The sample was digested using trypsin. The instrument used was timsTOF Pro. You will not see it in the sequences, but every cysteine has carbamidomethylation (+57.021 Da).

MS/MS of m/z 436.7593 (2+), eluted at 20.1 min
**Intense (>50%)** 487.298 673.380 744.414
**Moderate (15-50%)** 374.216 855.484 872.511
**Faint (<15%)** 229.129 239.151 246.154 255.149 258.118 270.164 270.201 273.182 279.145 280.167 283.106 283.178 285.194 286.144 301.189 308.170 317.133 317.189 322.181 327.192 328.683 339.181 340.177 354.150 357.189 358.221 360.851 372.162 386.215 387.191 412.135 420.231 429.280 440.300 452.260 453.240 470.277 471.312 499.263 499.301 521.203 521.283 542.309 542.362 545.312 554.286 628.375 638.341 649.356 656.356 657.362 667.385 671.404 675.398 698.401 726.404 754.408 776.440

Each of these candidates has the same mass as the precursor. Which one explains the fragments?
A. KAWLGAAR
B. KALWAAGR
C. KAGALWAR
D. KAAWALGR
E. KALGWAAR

The answer is KAWLGAAR, option A. Matching b and y ions: 9 for A, 5 for B, 5 for C, 4 for D and 5 for E.

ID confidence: secure
Marked peaks:
229.13	y2-NH3
246.15	y2
317.19	y3
328.68	y6-NH3++
357.19	y4-NH3
358.22	a3
374.22	y4
386.22	b3
470.28	y5-NH3
487.30	y5
499.30	b4
656.36	y6-NH3
673.38	y6
698.40	b7
744.41	y7
872.51	prec